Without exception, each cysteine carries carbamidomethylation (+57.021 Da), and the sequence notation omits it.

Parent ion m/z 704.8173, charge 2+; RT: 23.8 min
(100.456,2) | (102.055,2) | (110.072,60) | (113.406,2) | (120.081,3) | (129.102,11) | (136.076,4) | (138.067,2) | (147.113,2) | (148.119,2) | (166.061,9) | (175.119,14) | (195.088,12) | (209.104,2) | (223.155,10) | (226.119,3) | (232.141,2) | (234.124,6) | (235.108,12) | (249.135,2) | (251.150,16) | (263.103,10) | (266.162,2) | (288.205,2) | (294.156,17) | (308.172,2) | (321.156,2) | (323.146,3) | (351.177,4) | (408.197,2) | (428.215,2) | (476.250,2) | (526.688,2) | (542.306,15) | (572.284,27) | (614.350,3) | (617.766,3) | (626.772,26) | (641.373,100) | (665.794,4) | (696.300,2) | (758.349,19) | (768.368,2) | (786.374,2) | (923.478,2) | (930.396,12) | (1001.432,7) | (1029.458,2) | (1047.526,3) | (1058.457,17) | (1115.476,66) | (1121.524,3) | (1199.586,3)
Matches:
* (+43.01)-LHGGAGDADFSYR (good, 90%)
Mods: carbamylation on the N-terminus; Formula: C60H85N19O21; Precursor error: +2.3 ppm; Matched intensity: 62%; Protein: Chloride channel CLIC-like protein 1 (Clcc1, Q99LI2); Taxon: Mus musculus; Observed mass: 1407.620 Da; Order not shown by the fragments: G6-D7, A8-D9, F10-Y12
Fragment matches:
| m/z | ion |
|---|---|
| 1115.476 | y11 |
| 110.072 | Imm-H |
| 572.284 | y4 |
| 626.772 | y12++ |
| 758.349 | y6 |
| 1058.457 | y10 |
| 294.156 | b2 |
| 175.119 | y1 |
| 930.396 | y8 |
| 195.088 | int(HG) |
| 235.108 | int(FS) |
| 129.102 | a1 |
| 263.103 | int(DF) |
| 1001.432 | y9 |
| 351.177 | b3 |
| 136.076 | Imm-Y |
| 120.081 | Imm-F |
| 617.766 | b12++ |
| 323.146 | int(HGGA) |
| 696.300 | p-NH3++ |
| 321.156 | y2-NH3 |
| 408.197 | b4 |
| 266.162 | a2 |

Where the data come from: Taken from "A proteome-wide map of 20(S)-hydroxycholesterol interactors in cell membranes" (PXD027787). The sample analysed here came from Mus musculus. Biotinylated probe pulldowns from NIH3T3 cell lysates; on-bead reduction, alkylation and trypsin digestion; C18 stage-tip desalting; TMT6/TMT10 labelling or label-free; Orbitrap Eclipse with real-time search and Q Exactive HF. Conditions of this sample: strain: NIH3T3; material: cell lysate; extract: biotinylated 20(S)-hydroxycholesterol probe pulldown. Enzyme: trypsin. Fragmentation was carried out by HCD.